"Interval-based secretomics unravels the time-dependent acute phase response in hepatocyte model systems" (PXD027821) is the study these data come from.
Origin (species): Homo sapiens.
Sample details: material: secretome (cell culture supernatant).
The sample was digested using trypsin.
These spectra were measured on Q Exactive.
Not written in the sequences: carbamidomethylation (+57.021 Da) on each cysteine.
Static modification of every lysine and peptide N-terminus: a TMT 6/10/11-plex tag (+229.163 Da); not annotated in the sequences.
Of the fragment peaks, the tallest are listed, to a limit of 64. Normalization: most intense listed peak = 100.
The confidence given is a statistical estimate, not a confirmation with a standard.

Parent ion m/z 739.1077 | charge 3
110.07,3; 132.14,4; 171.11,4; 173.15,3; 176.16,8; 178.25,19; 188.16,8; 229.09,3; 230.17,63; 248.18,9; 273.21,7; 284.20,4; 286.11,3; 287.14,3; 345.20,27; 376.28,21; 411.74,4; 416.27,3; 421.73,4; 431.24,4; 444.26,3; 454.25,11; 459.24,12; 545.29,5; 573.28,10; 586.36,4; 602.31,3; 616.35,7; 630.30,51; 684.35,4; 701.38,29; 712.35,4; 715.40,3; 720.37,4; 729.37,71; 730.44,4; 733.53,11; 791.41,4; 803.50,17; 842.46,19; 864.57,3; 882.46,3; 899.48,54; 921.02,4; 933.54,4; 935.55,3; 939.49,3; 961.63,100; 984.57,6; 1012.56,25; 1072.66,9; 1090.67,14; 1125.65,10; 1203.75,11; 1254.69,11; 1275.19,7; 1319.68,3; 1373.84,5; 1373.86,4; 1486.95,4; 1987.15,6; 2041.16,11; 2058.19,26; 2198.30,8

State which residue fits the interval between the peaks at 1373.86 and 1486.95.
Observed difference: 113.09. Matching residue: leucine or isoleucine (L/I). Residue mass: 113.08.

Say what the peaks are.
y1 +K = 376.28, y2 +K = 733.53, y3 +M = 864.57, y4 +P = 961.63, y5 +E = 1090.67, y6 +L = 1203.75, y8 +GL = 1373.86, y9 +I = 1486.95, b1 +D = 345.20, b2 +N = 459.24, b3 +N = 573.28, b4 +G = 630.30, b5 +V = 729.37, b6 +I = 842.46, b7 +G = 899.48, b8 +L = 1012.56, b9 +L = 1125.65, b10 +E = 1254.69, y5-18 = 1072.66, b5-17 = 712.35, b7-17 = 882.46, a2 = 431.24, a3 = 545.29, a4 = 602.31, a5 = 701.38, a8 = 984.57, int(IG) = 171.11, int(NN) = 229.09, int(IGL) = 284.20, int(NNG) = 286.11, int(PMK) = 586.36, int(EPMK) = 715.40, intact tag = 230.17

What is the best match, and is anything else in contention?
DNNGVIGLLEPMKK
How sure: 99%

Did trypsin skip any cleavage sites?
Number missed: 1, directly after K13.

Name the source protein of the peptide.
Regulator of chromosome condensation (RCC1, P18754), residues 148 to 161.